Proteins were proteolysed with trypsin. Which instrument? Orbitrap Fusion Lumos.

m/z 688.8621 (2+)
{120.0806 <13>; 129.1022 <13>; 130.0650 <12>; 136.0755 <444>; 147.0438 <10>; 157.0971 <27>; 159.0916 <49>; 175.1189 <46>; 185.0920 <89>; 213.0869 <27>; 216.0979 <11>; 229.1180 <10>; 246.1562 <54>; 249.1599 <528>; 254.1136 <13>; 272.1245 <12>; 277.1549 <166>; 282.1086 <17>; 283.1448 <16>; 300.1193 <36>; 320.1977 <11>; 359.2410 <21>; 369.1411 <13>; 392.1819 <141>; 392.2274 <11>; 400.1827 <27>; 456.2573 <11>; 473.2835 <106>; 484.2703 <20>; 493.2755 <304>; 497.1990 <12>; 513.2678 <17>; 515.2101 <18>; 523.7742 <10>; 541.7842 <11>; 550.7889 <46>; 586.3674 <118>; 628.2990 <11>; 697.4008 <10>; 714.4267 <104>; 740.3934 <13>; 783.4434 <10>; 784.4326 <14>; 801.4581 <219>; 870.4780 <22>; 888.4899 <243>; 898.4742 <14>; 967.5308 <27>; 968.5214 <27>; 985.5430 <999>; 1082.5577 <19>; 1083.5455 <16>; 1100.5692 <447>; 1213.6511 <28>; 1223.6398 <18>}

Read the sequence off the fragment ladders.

Neutral precursor mass: 1375.710 Da, from m/z 688.8621 at charge 2+.

For the y series, read from the C-terminus and start from water plus a proton (19.018):
y1 175.1189: +156.1011 = R
y2 246.1562: +71.0373 = A
y3 359.2410: +113.0848 = L/I
y4 473.2835: +114.0425 = N
y5 586.3674: +113.0839 = L/I
y6 714.4267: +128.0593 = Q
y7 801.4581: +87.0314 = S
y8 888.4899: +87.0318 = S
y9 985.5430: +97.0531 = P
y10 1100.5692: +115.0262 = D
y11 1213.6511: +113.0819 = L/I
The gap from the last y ion to the whole peptide (MH+) is 163.07, which corresponds to Y

The b ions, taken from the N-terminus, build up from a proton (1.007):
b2 277.1549: +276.1476 = a gap (could be L/I + Y, in either order)
b3 392.1819: +115.0270 = D

matched_peptide = YLDPSSQINIAR; calculated_mass = 1375.710 Da. The ladders do not distinguish L from I.

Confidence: 0.99
Assigned peaks:
- y9, 985.5430
- a2, 249.1599
- y10, 1100.5692
- imm Y, 136.0755
- y9^2, 493.2755
- y8, 888.4899
- y7, 801.4581
- b2, 277.1549
- b3, 392.1819
- y5, 586.3674
- y4, 473.2835
- y6, 714.4267
- int. PS, 185.0920
- y2, 246.1562
- y1, 175.1189
- y10^2, 550.7889
- int. DPS, 300.1193
- y11, 1213.6511
- int. DP, 213.0869
- y9-17, 968.5214
- int. PSSQ, 400.1827
- y9-18, 967.5308
- int. PS-28, 157.0971
- y8-18, 870.4780
- y3, 359.2410
- y9-18^2, 484.2703
- y10-18, 1082.5577
- int. PSSQI, 513.2678
- int. DPS-18, 282.1086
- y10-17, 1083.5455
- y7-17, 784.4326
- int. PSS-18, 254.1136
- int. PSS, 272.1245
- y10-18^2, 541.7842
- y7-18^2, 392.2274
- int. SQ, 216.0979
- y4-17, 456.2573
- int. LD, 229.1180
- y6-17, 697.4008
- y7-18, 783.4434